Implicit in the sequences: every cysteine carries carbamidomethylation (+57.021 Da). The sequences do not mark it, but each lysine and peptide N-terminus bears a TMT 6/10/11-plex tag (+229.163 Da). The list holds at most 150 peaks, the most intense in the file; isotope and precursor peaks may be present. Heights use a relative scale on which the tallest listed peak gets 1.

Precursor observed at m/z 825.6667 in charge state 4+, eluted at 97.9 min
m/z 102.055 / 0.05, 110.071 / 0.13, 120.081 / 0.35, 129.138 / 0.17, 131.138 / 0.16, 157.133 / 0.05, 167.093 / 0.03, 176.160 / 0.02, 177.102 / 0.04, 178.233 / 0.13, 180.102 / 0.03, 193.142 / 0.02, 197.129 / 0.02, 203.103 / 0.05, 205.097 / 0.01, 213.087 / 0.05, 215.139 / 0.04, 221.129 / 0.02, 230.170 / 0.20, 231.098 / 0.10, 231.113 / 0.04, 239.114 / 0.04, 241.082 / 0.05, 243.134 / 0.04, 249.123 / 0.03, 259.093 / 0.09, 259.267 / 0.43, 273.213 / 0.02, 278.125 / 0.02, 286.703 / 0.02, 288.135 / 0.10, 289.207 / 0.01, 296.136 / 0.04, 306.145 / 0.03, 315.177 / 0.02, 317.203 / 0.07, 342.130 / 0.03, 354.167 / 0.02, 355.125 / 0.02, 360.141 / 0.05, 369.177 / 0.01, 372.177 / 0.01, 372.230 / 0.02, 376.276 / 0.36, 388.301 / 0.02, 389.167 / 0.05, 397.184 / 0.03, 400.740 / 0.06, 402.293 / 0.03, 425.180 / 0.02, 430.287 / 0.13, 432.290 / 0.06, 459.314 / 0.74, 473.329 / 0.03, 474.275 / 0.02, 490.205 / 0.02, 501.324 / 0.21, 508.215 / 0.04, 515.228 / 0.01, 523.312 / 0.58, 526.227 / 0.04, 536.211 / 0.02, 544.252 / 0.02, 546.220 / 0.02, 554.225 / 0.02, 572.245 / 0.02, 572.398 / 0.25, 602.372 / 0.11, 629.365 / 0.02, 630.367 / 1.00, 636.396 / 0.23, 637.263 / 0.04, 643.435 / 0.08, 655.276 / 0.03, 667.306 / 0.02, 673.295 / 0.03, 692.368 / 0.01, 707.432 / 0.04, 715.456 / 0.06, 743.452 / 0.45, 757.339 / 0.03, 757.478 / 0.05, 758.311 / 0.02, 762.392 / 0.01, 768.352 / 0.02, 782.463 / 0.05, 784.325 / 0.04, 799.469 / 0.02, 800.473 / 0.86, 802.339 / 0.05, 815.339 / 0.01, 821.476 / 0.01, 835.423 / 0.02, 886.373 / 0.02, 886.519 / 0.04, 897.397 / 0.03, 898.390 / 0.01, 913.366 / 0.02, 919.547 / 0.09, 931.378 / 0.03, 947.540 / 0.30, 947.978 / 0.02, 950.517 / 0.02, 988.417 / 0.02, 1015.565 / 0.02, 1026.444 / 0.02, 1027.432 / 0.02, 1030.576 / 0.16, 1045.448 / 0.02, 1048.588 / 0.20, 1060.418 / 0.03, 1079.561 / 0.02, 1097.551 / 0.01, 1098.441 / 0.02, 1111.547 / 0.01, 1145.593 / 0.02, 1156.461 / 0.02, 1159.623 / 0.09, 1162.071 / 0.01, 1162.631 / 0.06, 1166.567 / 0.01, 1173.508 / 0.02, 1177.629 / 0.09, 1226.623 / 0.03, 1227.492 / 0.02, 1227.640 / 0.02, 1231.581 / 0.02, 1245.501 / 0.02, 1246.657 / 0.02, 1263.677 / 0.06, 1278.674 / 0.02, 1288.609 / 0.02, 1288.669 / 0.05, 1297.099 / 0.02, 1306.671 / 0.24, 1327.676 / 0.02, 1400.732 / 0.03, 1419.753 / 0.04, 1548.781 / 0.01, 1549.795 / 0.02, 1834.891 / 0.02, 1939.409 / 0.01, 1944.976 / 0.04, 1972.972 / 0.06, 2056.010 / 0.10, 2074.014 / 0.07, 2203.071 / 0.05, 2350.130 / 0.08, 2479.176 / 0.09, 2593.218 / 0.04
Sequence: SLAEIGFTEEIEETGHTFEENAIM(+15.99)K (99%)
Modifications: oxidation on M24; Molecular formula: C139[13C]8H229N31[15N]2O50S; Calculated mass: 3298.6321 Da; Matched intensity: 82%; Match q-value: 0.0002; Organism: Bacillus subtilis; Measured neutral mass: 3298.638 Da; Order not fixed by the main ion series: E12-H16
Fragment matches: 376.276 [y(1)]; 523.312 [y(2)]; 636.396 [y(3)]; 707.432 [y(4)]; 821.476 [y(5)]; 950.517 [y(6)]; 1079.561 [y(7)]; 1226.623 [y(8)]; 1327.676 [y(9)]; 317.203 [b(1)]; 430.287 [b(2)]; 501.324 [b(3)]; 630.367 [b(4)]; 743.452 [b(5)]; 800.473 [b(6)]; 947.540 [b(7)]; 1048.588 [b(8)]; 1177.629 [b(9)]; 1306.671 [b(10)]; 1419.753 [b(11)]; 1972.972 [b(16)]; 2074.014 [b(17)]; 2350.130 [b(19)]; 2479.176 [b(20)]; 2593.218 [b(21)]; 459.314 [y(2)-CH4SO]; 572.398 [y(3)-CH4SO]; 643.435 [y(4)-CH4SO]; 757.478 [y(5)-CH4SO]; 886.519 [y(6)-CH4SO]; 1015.565 [y(7)-CH4SO]; 1162.631 [y(8)-CH4SO]; 1263.677 [y(9)-CH4SO]; 1400.732 [y(10)-CH4SO]; 782.463 [b(6)-H2O]; 1030.576 [b(8)-H2O]; 1159.623 [b(9)-H2O]; 1288.669 [b(10)-H2O]; 2056.010 [b(17)-H2O]; 2203.071 [b(18)-H2O]; 1166.567 [b(19)-H2O++]; 1288.609 [b(21)-NH3++]; 289.207 [a(1)]; 402.293 [a(2)]; 473.329 [a(3)]; 602.372 [a(4)]; 715.456 [a(5)]; 919.547 [a(7)]; 1278.674 [a(10)]; 1944.976 [a(16)]; 177.102 [GF-CO internal]; 203.103 [TE-CO internal]; 205.097 [GF internal]; 213.087 [TE-H2O internal]; 215.139 [EI-CO internal]; 221.129 [FT-CO internal]; 231.098 [TE internal]; 231.113 [FT-H2O internal]; 239.114 [HT internal]; 241.082 [EE-H2O internal]; 243.134 [EI internal]; 249.123 [FT internal]; 259.093 [EE internal]; 278.125 [TGH-H2O internal]; 288.135 [GFT-H2O internal]; 296.136 [TGH internal]; 306.145 [GFT internal]; 342.130 [TEE-H2O internal]; 354.167 [EEI-H2O internal]; 360.141 [TEE internal]; 372.177 [EEI internal]; 397.184 [TGHT internal]; 425.180 [ETGH internal]; 515.228 [HTFE internal]; 102.055 [Imm-E]; 110.071 [Imm-H]; 120.081 [Imm-F]; 230.170 [cleaved tag]; 129.138 [tag reporter]; 131.138 [tag reporter]

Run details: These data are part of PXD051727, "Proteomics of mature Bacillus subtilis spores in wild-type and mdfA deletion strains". Sample from Bacillus subtilis PY79. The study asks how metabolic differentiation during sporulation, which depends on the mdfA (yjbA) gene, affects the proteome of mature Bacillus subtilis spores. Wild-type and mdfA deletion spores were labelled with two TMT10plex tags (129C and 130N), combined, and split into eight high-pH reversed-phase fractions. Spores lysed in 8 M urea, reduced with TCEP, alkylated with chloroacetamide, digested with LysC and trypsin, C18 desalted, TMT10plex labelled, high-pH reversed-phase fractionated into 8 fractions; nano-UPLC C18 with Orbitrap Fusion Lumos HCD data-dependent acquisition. Sample conditions: strain: PY79; material: mature spores; extract: high pH reversed-phase peptide fraction; fraction: 2. Digestion enzyme: trypsin.